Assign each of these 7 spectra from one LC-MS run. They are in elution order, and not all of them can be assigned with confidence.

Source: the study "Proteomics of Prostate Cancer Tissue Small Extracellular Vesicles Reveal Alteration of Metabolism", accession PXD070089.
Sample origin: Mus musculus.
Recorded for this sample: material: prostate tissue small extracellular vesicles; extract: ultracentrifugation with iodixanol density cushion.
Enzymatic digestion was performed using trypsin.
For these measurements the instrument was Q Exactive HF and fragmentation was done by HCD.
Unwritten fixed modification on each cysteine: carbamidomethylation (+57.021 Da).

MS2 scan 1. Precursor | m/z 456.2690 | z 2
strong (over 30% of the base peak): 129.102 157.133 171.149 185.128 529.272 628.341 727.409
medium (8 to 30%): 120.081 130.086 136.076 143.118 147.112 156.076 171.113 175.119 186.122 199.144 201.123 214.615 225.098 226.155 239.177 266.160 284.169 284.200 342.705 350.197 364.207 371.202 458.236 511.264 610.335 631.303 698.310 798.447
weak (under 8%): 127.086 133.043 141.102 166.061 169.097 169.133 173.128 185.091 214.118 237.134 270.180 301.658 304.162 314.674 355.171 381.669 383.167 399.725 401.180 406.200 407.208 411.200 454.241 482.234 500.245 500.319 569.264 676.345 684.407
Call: LAVVASSHK, probability 99%
Annotation:
129.102 → y1-18
130.086 → y1-17
143.118 → int AV-28
147.112 → y1
157.133 → a2
171.113 → int AV
171.149 → int VV-28
185.128 → b2
199.144 → int VV
225.098 → int SH
266.160 → y2-18
270.180 → int AVV
284.169 → y2
284.200 → b3
314.674 → y6^2
364.207 → y7^2
371.202 → y3
383.167 → int ASSH
399.725 → y8^2
458.236 → y4
511.264 → y5-18
529.272 → y5
610.335 → y6-18
628.341 → y6
727.409 → y7
798.447 → y8

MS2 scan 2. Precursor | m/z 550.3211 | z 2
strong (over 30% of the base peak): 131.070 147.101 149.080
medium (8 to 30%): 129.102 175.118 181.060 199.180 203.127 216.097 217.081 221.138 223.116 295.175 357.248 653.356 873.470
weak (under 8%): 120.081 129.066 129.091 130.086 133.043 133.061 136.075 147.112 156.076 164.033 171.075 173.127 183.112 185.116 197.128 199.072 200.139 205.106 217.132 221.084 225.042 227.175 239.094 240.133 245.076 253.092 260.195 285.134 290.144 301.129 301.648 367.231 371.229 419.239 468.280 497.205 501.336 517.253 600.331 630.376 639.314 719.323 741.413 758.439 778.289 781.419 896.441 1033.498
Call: LLSSVDQPLK, probability 75%
Annotation:
129.102 → y1-18
130.086 → y1-17
147.112 → y1
199.180 → a2
227.175 → b2
260.195 → y2
357.248 → y3
468.280 → y4-17
600.331 → y5
873.470 → y8

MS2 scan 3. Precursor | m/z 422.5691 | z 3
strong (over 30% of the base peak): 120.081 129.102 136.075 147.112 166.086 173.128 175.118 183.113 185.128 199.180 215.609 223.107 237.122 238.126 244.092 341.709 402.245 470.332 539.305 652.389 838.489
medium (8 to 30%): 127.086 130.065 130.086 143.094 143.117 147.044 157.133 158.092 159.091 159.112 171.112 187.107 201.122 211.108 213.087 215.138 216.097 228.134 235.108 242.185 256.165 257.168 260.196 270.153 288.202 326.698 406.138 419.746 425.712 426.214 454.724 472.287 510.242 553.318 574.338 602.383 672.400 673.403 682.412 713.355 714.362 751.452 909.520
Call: LNEASVLHNLR, probability 99%
Annotation:
158.092 → y1-17
175.118 → y1
211.108 → b2-17
228.134 → b2
270.153 → y4^2
288.202 → y2
326.698 → y5^2
402.245 → y3
419.746 → y7^2
539.305 → y4
652.389 → y5
751.452 → y6
838.489 → y7
909.520 → y8

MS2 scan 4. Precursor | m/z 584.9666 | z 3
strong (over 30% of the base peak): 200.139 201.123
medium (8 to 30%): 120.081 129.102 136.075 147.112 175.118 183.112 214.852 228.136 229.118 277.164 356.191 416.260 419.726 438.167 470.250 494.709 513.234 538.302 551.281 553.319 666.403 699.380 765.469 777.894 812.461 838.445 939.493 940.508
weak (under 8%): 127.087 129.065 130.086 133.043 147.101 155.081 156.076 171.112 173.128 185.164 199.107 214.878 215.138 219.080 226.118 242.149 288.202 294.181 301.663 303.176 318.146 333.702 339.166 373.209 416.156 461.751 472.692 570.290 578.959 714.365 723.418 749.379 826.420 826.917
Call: TPGAMEHELVLHQLR and a sodium ion in place of a proton (+21.982 Da), position not fixed by the fragments, probability 90%
Annotation:
171.112 → a2
175.118 → y1
199.107 → b2
226.118 → int PGA
228.136 → a3
277.164 → y4^2
288.202 → y2
333.702 → y5^2
416.260 → y3
438.167 → b8^2
494.709 → b9^2
551.281 → y14^3
553.319 → y4
578.959 → parent-18^3
666.403 → y5
749.379 → y12^2
765.469 → y6
777.894 → y13^2
826.420 → y14^2
826.917 → y14^2 M+1

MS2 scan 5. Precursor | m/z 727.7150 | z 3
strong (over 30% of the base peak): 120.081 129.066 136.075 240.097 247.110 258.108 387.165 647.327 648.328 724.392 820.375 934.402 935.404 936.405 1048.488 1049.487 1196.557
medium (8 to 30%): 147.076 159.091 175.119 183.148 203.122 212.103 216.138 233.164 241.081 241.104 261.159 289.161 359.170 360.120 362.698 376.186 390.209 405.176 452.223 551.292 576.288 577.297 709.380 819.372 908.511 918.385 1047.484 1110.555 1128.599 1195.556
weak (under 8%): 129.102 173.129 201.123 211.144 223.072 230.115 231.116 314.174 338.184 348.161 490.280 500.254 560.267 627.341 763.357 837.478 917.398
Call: VTHNVPIYEGYALPHAIMR, probability 90%
Annotation:
136.075 → Imm-Y
173.129 → a2
175.119 → y1
201.123 → b2
314.174 → y5^2
338.184 → b3
362.698 → y6^2
452.223 → b4
490.280 → y4
551.292 → b5
627.341 → y5
724.392 → y6
837.478 → y7
908.511 → y8
1110.555 → b10
1128.599 → y10

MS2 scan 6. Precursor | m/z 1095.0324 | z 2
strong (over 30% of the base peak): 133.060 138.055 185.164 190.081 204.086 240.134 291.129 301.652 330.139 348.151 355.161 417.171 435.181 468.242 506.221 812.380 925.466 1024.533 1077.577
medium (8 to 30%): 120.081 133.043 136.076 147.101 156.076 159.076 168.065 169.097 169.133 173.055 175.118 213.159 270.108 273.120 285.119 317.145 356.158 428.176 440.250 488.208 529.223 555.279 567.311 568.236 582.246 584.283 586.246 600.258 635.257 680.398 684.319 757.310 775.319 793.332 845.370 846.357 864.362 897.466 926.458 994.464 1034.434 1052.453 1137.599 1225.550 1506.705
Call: VIPAADLSEQISTAGTEASGTGN, probability 99%
Annotation:
133.060 → y1
159.076 → int GT
169.097 → int PA
173.055 → y2-17
185.164 → a2
190.081 → y2
213.159 → b2
240.134 → int PAA
273.120 → y3-18
291.129 → y3
317.145 → int STAG
330.139 → y4-18
348.151 → y4
355.161 → int PAAD
417.171 → y5-18
435.181 → y5
468.242 → int PAADL
488.208 → y6-18
506.221 → y6
555.279 → int PAADLS
567.311 → b6
635.257 → y7
680.398 → b7
775.319 → y9-18
793.332 → y9
846.357 → y10-18
864.362 → y10
1024.533 → b10
1034.434 → y12-18
1052.453 → y12
1137.599 → b11

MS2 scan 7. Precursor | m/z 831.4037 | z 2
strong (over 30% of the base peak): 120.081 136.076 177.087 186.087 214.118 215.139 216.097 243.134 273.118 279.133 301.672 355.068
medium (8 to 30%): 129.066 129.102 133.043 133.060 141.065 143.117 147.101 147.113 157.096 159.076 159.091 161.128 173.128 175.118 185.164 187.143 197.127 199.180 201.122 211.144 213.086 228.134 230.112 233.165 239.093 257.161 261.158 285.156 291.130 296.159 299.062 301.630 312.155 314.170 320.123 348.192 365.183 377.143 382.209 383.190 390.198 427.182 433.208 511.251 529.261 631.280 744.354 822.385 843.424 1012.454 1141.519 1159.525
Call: ELASQPDVDGFLVGGAS, probability 99%
Annotation:
120.081 → Imm-F
159.076 → y2-18
177.087 → y2
186.087 → int GGA
214.118 → int VGG
215.139 → a2
216.097 → y3-18
243.134 → b2
273.118 → y4-18
285.156 → int VGGA
291.130 → y4
296.159 → b3-18
312.155 → int PDV
314.170 → b3
320.123 → int DGF
383.190 → b4-18
390.198 → y5
427.182 → int PDVD
433.208 → int DGFL
511.251 → b5-18
529.261 → b5
1012.454 → b10
1141.519 → b11-18
1159.525 → b11